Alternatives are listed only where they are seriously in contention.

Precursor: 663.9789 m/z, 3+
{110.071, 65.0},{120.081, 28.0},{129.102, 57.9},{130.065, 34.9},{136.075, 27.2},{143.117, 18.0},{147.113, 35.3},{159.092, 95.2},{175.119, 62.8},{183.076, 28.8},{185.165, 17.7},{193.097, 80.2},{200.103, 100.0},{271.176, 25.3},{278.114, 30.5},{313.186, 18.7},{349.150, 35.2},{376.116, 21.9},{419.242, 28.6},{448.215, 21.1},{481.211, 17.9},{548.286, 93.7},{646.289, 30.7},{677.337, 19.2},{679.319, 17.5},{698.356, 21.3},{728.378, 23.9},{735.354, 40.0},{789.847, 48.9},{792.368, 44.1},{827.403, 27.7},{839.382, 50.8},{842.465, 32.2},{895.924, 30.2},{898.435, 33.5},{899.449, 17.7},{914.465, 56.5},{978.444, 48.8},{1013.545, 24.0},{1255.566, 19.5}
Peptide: [Carbamidomethyl]-YGAVWTGDNAAEWDHLK
Certainty: 75%
Precursor neutral mass: 1988.915 Da
Fragment assignments:
| m/z | ion |
|---|---|
| 110.071 | Imm-H |
| 129.102 | y1-H2O |
| 136.075 | Imm-Y |
| 147.113 | y1 |
| 159.092 | Imm-W |
| 193.097 | a1 |
| 278.114 | b2 |
| 349.150 | b3 |
| 448.215 | b4 |
| 698.356 | y5 |
| 735.354 | b6 |
| 792.368 | b7 |
| 827.403 | y6 |
| 898.435 | y7 |
| 1255.566 | y11 |

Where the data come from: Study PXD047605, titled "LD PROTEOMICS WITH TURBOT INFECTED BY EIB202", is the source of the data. Sample from Scophthalmus maximus. The sample: material: liver lipid droplets; time: 48 hours post-injection; treatment: PBS injection (control). The peptides come from proteins digested with trypsin. Acquisition details: instrument Q Exactive HF, fragmentation HCD.